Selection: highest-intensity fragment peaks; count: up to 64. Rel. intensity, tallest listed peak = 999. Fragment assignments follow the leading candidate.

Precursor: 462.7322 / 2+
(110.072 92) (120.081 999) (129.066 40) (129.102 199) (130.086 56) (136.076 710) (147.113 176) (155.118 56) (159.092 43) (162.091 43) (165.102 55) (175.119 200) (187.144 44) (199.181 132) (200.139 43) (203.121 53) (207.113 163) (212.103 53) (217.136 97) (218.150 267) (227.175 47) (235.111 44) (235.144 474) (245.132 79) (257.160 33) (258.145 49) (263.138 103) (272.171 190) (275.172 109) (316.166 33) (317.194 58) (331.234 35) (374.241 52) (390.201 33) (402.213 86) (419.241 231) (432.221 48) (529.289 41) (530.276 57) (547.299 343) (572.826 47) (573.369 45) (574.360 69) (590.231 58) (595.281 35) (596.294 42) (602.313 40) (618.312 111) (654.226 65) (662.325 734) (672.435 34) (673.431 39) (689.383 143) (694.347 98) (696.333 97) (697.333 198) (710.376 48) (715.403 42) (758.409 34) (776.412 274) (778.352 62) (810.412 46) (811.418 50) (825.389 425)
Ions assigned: 120.081 [Imm-F], 136.076 [Imm-Y], 175.119 [y1+], 235.144 [a2+], 245.132 [b2-H2O+], 263.138 [b2+], 402.213 [y3-NH3+], 419.241 [y3+], 529.289 [y4-H2O+], 530.276 [y4-NH3+], 547.299 [y4+], 662.325 [y5+], 825.389 [y6+]
Candidates, best first:
1. VYDQPFR: almost certain
Theoretical neutral mass: 923.4501 Da | Mass error: -0.3 ppm | Matched intensity: 53% | Bonds covered: 5 of 6 | Precursor neutral mass: 923.450 Da | Residues the ladder does not order: P5-F6

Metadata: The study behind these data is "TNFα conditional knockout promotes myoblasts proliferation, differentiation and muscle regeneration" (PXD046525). Source organism: Mus musculus. The study asks how loss of TNFα in muscle affects myoblast differentiation and which proteins in the TNFα pathway change. Primary myoblasts from floxed control and TNFα conditional knockout mice were differentiated for 2 days, and their nuclear and cytoplasmic proteins were profiled separately. Sample details: material: primary myoblasts; genotype: floxed control (Tnf flox); time: 2 days differentiation; extract: nuclear protein fraction. Digested with trypsin. Fragmentation: HCD; instrument: Orbitrap Exploris 480.